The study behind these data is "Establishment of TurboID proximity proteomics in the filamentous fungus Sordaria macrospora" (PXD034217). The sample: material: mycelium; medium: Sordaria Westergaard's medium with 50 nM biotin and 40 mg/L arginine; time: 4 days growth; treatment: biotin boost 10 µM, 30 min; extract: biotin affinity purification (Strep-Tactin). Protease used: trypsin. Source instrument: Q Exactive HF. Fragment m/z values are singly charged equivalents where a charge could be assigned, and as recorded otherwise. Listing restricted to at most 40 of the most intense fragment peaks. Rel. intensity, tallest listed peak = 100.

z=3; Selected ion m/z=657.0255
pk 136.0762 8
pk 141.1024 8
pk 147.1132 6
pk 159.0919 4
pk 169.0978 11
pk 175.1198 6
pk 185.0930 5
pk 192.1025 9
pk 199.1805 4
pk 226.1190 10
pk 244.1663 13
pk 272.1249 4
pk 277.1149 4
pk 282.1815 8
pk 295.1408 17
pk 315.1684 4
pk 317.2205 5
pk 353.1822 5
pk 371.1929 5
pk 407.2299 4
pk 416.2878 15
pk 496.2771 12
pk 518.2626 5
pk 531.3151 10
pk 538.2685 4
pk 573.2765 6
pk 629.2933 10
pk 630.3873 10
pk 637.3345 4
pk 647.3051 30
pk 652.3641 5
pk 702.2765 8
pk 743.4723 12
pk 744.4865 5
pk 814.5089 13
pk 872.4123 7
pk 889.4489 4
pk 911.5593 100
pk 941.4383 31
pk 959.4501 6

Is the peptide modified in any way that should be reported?
The answer is no.

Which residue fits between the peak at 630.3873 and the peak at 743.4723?
gap=113.0850; residue=leucine or isoleucine (L/I); residue mass=113.0841

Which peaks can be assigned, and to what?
[(147.1132, "y1 +K"), (317.2205, "y3 +GL"), (416.2878, "y4 +V"), (531.3151, "y5 +D"), (630.3873, "y6 +V"), (743.4723, "y7 +L"), (814.5089, "y8 +A"), (911.5593, "y9 +P"), (185.0930, "b2 +SP"), (272.1249, "b3 +S"), (371.1929, "b4 +V"), (518.2626, "b5 +F"), (647.3051, "b6 +E"), (872.4123, "b8 +PQ"), (959.4501, "b9 +S"), (353.1822, "b4-H2O"), (629.2933, "b6-H2O"), (941.4383, "b9-H2O"), (141.1024, "int. PA-CO"), (169.0978, "int. PA"), (226.1190, "int. PQ"), (282.1815, "int. PAL"), (315.1684, "int. QSV"), (496.2771, "int. PALVD")]

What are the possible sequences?
SPSVFEPQSVPALVDVGLK
Match confidence: 99%

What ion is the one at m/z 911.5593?
It is y9 at m/z 911.5593: the last 9 residues (PALVDVGLK), charge 1+.